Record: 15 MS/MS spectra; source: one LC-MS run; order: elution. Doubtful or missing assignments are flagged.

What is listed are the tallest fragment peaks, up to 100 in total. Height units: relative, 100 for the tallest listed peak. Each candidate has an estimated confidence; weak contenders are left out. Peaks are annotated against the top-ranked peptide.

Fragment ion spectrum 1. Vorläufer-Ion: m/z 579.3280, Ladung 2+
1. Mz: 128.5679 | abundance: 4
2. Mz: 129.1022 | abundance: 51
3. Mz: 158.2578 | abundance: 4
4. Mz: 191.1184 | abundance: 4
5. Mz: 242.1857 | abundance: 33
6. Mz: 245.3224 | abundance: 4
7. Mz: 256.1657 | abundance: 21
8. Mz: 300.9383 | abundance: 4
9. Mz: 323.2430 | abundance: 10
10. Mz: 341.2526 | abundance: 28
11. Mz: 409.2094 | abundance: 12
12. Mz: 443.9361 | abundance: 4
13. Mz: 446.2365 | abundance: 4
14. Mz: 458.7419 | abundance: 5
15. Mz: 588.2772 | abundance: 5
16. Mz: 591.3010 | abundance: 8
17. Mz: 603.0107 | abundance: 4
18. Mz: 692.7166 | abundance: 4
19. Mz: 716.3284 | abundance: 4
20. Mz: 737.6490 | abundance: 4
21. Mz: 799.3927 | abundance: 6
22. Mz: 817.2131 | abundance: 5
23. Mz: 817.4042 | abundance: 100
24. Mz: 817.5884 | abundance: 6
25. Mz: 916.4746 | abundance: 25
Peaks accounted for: y6 at 591.3010; y8 at 817.4042; y8^2+ at 409.2094; y9 at 916.4746; y9^2+ at 458.7419; b2 at 242.1857; b3 at 341.2526; y1-H2O at 129.1022; y8-H2O at 799.3927; b3-H2O at 323.2430
Rank 1: LKVPEGTQTGK [high]
Calculated monoisotopic mass: 1156.6452 Da; Residues the ladder does not order: L1-K2, P4-E5, G6-K11

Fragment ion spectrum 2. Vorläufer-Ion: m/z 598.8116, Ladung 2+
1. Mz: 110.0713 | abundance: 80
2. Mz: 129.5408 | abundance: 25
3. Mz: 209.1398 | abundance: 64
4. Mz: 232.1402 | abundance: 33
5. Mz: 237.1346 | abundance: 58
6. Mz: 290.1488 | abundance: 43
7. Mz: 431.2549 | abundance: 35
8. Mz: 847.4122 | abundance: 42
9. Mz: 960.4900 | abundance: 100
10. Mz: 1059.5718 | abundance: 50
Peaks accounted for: y6 at 847.4122; y7 at 960.4900; y8 at 1059.5718; b2 at 237.1346; a2 at 209.1398; immonium H at 110.0713
Rank 1: HVLNEDRWK [high]
Calculated monoisotopic mass: 1195.6098 Da; Residues the ladder does not order: N4-K9

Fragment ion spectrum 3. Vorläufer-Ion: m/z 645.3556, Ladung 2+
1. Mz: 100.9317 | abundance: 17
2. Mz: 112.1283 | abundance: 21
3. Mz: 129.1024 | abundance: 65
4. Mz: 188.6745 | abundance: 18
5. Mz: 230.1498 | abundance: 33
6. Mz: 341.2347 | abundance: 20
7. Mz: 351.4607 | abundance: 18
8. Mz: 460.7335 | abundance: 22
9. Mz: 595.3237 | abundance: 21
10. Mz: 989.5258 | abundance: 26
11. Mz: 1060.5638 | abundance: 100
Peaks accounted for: y8 at 989.5258; y9 at 1060.5638; b2 at 230.1498; y1-H2O at 129.1024
Rank 1: TKADETIDRLK [low]

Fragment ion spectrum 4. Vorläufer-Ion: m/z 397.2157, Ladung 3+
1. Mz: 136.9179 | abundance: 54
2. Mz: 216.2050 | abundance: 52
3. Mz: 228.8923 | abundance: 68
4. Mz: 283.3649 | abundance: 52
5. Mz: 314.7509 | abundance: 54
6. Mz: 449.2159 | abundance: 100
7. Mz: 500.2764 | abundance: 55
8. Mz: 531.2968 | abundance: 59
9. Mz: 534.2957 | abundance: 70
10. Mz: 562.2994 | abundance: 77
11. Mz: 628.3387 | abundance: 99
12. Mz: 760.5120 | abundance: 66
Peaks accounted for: y4 at 531.2968; y5 at 628.3387; b3 at 449.2159; b4 at 562.2994
Rank 1: REYIPINER [high]
Calculated monoisotopic mass: 1188.6251 Da; Residues the ladder does not order: R1-Y3, I6-R9

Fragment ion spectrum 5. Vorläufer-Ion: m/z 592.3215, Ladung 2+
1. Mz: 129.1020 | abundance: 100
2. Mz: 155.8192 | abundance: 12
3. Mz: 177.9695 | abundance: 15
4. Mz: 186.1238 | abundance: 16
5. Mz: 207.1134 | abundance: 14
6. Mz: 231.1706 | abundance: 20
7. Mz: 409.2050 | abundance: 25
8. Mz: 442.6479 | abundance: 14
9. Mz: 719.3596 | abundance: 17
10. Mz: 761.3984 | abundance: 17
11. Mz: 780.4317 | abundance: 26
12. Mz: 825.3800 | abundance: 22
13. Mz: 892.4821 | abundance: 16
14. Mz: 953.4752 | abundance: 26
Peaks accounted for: y2 at 231.1706; y8 at 892.4821; b7 at 825.3800; b8 at 953.4752
Rank 1: KYAEFEGKVL [high]
Calculated monoisotopic mass: 1182.6285 Da; Residues the ladder does not order: K1-Y2, A3-G7, V9-L10

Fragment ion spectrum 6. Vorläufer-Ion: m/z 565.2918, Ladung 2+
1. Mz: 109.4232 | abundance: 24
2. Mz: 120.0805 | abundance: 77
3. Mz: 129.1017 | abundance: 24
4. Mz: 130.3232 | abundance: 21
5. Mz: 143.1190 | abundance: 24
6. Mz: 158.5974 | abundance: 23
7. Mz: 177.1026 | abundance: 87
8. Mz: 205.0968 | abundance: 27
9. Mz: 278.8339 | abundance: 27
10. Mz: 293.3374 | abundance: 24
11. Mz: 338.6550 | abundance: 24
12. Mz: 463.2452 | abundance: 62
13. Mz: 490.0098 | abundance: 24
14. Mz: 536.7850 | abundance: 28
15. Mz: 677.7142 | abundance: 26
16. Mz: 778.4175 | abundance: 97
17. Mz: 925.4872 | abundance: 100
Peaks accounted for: y7 at 778.4175; y8 at 925.4872; y8^2+ at 463.2452; y9^2+ at 536.7850; b2 at 205.0968; y1-H2O at 129.1017; a2 at 177.1026; immonium F at 120.0805
Rank 1: GFFGSRPFSK [high]
Calculated monoisotopic mass: 1128.5716 Da; Residues the ladder does not order: G4-K10

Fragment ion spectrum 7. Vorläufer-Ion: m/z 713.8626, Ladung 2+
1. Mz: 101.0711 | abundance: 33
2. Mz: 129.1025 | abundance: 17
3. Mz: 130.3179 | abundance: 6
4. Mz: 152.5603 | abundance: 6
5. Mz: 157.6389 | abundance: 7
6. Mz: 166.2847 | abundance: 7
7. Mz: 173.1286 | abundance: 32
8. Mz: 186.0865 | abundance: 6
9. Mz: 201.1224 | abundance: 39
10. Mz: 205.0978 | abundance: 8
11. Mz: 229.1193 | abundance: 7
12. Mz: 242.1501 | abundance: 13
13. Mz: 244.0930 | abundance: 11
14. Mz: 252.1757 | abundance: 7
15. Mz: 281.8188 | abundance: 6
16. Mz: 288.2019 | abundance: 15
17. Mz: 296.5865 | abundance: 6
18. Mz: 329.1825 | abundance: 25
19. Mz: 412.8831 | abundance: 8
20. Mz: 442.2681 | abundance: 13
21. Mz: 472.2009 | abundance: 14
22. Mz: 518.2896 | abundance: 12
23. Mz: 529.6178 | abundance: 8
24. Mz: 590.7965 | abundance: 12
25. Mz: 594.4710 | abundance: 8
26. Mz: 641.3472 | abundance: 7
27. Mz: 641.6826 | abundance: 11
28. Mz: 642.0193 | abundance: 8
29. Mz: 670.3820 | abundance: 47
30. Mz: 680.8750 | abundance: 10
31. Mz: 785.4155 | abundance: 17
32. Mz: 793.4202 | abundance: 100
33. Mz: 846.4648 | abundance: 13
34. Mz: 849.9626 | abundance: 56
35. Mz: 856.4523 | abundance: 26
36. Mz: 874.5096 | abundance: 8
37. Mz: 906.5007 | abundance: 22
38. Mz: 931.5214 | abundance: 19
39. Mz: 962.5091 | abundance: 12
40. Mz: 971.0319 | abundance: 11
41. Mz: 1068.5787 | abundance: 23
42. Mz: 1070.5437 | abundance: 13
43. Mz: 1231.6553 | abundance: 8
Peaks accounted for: y6 at 670.3820; y7 at 785.4155; y8 at 856.4523; y10 at 1070.5437; b2 at 229.1193; b4 at 472.2009; y11-H2O^2+ at 590.7965; a2 at 201.1224; a3 at 329.1825; immonium Q at 101.0711
Rank 1: DIQDVADPVELGR [very high]
Calculated monoisotopic mass: 1425.7100 Da; Residues the ladder does not order: D1-I2, P8-R13
Probably co-isolated: SLQILPEKYHGLKDTELR [z=3] - y2 at 288.2019; b4 at 442.2681; y4 at 518.2896; y8 at 931.5214; y9 at 1068.5787

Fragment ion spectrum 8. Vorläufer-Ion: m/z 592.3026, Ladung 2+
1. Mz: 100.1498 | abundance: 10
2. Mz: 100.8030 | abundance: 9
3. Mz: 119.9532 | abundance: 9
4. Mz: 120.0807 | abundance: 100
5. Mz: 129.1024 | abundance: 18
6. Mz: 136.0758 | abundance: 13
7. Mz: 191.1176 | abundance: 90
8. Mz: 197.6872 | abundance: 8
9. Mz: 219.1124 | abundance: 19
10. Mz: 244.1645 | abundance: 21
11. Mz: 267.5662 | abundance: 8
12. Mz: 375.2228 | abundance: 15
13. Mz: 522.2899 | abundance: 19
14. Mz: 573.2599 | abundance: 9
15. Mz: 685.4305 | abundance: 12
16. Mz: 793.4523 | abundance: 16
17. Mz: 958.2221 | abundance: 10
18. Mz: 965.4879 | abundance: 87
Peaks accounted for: y3 at 375.2228; y4 at 522.2899; y7 at 793.4523; y9 at 965.4879; b2 at 219.1124; y1-H2O at 129.1024; a2 at 191.1176; immonium F at 120.0807
Rank 1: AFGDGTIFVEK [high]
Calculated monoisotopic mass: 1182.5921 Da; Residues the ladder does not order: A1-F2, G3-D4, G5-I7, V9-K11

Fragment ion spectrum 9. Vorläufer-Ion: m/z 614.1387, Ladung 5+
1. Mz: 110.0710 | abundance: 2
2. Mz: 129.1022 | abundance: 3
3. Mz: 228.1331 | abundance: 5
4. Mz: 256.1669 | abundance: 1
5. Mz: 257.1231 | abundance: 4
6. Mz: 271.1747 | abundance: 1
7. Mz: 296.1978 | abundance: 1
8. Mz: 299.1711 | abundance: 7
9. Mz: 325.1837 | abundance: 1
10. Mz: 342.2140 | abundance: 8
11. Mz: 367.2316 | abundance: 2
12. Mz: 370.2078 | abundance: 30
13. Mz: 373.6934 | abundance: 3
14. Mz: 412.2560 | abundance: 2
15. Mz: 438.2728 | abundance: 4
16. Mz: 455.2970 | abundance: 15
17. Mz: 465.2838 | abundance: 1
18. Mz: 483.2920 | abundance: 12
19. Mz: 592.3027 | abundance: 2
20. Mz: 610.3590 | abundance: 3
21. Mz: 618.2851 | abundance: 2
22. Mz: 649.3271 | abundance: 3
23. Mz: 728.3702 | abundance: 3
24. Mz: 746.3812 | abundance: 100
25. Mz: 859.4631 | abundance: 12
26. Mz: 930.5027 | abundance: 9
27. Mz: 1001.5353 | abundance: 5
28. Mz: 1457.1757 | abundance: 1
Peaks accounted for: y11^2+ at 610.3590; b5^2+ at 271.1747; b7^2+ at 342.2140; immonium H at 110.0710
Rank 1: KGEIIAAAHNQKETLQDPTAHAEILVIR [low]
Probably co-isolated: GGIAAIPGPFGSGK [z=2] - b3 at 228.1331; b4 at 299.1711; b5 at 370.2078; b6 at 483.2920; y7 at 649.3271; y8 at 746.3812; y9 at 859.4631; y10 at 930.5027; y11 at 1001.5353

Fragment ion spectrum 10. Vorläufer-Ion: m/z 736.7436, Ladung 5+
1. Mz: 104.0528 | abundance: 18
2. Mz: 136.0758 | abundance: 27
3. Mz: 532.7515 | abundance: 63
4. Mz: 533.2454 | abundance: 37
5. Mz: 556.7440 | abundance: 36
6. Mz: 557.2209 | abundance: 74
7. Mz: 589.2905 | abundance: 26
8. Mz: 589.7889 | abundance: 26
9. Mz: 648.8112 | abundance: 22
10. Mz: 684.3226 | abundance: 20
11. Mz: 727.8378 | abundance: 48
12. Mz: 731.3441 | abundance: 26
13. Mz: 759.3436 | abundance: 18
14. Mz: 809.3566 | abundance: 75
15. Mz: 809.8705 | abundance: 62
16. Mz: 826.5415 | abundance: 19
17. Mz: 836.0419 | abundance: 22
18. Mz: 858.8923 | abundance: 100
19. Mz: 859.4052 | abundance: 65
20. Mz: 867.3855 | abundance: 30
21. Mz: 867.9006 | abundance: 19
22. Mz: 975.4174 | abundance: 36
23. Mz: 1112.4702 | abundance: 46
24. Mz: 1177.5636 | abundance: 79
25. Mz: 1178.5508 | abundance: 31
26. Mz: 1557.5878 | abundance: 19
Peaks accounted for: y6 at 731.3441; y8 at 975.4174; y9 at 1112.4702; y9^2+ at 556.7440; y11^2+ at 648.8112; y12^2+ at 684.3226; y13^2+ at 727.8378; y14^2+ at 809.3566; y15^2+ at 858.8923; b9^2+ at 532.7515; b10 at 1177.5636; b10^2+ at 589.2905; b13^2+ at 759.3436; b14^2+ at 809.8705; b15^2+ at 867.3855; int(PQDTD) at 557.2209; immonium M at 104.0528; immonium Y at 136.0758; b10^2+ M+1 at 589.7889
Rank 1: IHIGHDYNNIPQDTDMVVYSAAIHEDNPDMVR [high]
Calculated monoisotopic mass: 3678.6831 Da; Residues the ladder does not order: I1-N9, P11-D13, M16-V17, A22-I23, E25-D26, N27-R32

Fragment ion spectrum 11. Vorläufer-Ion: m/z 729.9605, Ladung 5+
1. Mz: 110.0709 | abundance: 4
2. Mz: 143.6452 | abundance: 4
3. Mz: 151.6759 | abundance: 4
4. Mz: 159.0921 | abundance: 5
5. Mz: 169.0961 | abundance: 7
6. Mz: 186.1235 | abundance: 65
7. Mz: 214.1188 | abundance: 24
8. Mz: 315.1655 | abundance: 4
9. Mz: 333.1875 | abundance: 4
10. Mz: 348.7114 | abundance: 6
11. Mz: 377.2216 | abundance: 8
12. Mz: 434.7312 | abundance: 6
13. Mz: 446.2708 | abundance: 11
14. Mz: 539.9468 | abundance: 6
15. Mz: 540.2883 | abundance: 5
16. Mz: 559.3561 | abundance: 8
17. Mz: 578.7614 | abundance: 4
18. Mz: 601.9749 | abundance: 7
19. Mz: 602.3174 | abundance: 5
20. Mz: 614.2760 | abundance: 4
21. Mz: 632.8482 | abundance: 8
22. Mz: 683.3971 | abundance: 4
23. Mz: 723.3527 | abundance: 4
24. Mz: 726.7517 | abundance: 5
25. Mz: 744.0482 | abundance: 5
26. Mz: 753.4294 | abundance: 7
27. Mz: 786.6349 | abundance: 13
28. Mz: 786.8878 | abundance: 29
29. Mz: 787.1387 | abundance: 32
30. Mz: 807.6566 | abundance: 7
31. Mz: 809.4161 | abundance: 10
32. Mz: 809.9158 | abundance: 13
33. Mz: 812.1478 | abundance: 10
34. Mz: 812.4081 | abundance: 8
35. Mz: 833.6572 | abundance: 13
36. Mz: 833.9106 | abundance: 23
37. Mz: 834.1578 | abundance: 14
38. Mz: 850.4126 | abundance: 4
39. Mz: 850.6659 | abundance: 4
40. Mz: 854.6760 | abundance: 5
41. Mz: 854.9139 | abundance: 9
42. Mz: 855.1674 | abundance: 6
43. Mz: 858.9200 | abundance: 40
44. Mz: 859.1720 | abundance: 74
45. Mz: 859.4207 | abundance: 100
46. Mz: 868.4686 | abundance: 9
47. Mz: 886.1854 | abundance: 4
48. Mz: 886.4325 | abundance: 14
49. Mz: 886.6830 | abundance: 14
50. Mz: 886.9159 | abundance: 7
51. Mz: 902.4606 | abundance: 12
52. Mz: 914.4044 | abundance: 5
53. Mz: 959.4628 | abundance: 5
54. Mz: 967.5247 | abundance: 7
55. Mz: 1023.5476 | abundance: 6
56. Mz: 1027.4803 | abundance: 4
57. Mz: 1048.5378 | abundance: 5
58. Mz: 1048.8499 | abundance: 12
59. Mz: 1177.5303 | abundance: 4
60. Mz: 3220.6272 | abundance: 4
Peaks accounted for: y3 at 333.1875; y4 at 446.2708; y5 at 559.3561; y6^2+ at 348.7114; y7 at 753.4294; y7^2+ at 377.2216; y8 at 868.4686; y8^2+ at 434.7312; y9 at 967.5247; y12^2+ at 632.8482; y15^2+ at 809.4161; y15^3+ at 539.9468; y16^2+ at 902.4606; y16^3+ at 601.9749; y21^3+ at 744.0482; y26^3+ at 959.4628; b2 at 214.1188; b3 at 315.1655; a2 at 186.1235; immonium H at 110.0709; immonium W at 159.0921; y15^2+ M+1 at 809.9158
Rank 1: NVTSTPGIRDDMENAGAIWHDTPSIVDGHIISAR [high]
Calculated monoisotopic mass: 3644.7642 Da; Residues the ladder does not order: N1-V2, S4-I8, R9-E13, N14-I18, H20-T22, P23-I25, S32-R34

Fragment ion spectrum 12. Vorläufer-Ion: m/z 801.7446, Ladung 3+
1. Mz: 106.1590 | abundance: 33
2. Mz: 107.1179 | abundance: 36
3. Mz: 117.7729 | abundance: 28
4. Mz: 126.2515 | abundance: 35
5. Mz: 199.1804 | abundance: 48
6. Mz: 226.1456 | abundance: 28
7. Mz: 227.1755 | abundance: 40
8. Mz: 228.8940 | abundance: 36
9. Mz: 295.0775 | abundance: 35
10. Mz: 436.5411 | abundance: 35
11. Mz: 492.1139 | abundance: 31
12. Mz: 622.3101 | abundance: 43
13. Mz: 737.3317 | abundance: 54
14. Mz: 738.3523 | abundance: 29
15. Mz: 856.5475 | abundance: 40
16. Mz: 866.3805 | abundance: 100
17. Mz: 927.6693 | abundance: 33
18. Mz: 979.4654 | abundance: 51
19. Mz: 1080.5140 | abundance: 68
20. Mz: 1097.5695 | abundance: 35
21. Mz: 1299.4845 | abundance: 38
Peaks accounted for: y4 at 622.3101; y5 at 737.3317; y6 at 866.3805; y7 at 979.4654; y8 at 1080.5140; b2 at 227.1755; a2 at 199.1804
Rank 1: LLATPEKDLDNLTIEDWFNR [high]
Calculated monoisotopic mass: 2402.2118 Da; Residues the ladder does not order: A3-L12, W17-R20

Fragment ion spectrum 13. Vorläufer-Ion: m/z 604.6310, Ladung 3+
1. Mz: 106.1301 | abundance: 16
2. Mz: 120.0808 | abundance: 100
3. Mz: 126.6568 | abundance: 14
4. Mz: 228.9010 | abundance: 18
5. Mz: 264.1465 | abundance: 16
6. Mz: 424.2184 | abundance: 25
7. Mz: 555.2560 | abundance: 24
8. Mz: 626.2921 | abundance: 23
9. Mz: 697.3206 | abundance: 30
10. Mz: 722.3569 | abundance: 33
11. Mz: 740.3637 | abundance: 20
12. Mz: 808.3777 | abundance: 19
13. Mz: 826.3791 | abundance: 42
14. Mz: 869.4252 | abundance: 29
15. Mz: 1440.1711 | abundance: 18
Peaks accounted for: y3 at 424.2184; y4 at 555.2560; y5 at 626.2921; y6 at 697.3206; y7 at 826.3791; b7 at 740.3637; y7-H2O at 808.3777; b7-H2O at 722.3569; b8-H2O at 869.4252; immonium F at 120.0808
Rank 1: AHPLFSSFVEAAMNYK [high]
Calculated monoisotopic mass: 1810.8712 Da; Residues the ladder does not order: A1-S7, F8-V9, N14-K16

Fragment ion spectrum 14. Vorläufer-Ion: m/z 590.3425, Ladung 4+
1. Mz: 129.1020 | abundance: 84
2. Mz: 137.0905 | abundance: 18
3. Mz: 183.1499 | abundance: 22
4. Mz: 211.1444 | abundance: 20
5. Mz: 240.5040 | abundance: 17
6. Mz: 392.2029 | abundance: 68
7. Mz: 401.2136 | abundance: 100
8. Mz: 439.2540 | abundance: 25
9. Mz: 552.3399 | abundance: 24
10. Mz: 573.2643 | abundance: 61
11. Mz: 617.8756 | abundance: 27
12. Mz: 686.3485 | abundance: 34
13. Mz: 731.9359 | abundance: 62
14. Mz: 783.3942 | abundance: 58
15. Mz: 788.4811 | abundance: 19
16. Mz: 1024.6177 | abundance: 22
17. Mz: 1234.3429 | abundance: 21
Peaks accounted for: y3 at 401.2136; y5 at 573.2643; y6 at 686.3485; y7 at 783.3942; y7^2+ at 392.2029; b9 at 1024.6177; b11^2+ at 617.8756; b13^2+ at 731.9359; b14^2+ at 788.4811; b10-H2O^2+ at 552.3399; int(LP-CO) at 183.1499; int(LP) at 211.1444; int(PLLD) at 439.2540
Rank 1: ALKPMKEILPLLDLPLGDPER [high]
Calculated monoisotopic mass: 2357.3392 Da; Residues the ladder does not order: A1-L9, P10-L11, L12-D13, G17-D18, P19-R21

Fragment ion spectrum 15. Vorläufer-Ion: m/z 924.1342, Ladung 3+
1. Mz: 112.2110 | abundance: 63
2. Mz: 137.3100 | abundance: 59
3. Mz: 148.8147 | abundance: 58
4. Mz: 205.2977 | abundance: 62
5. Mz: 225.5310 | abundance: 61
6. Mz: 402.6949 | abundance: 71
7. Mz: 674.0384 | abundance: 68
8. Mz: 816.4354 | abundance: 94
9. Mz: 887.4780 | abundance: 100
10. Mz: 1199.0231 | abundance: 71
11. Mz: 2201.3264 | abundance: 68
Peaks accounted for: y8 at 816.4354; y9 at 887.4780
Rank 1: AGVKPEDVDEVLMGCVLQAAQGQSVAR [low]

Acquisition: Species of origin: Eubacterium maltosivorans. Proteolytic enzyme: trypsin. Run on Orbitrap Exploris 480, fragmented with HCD.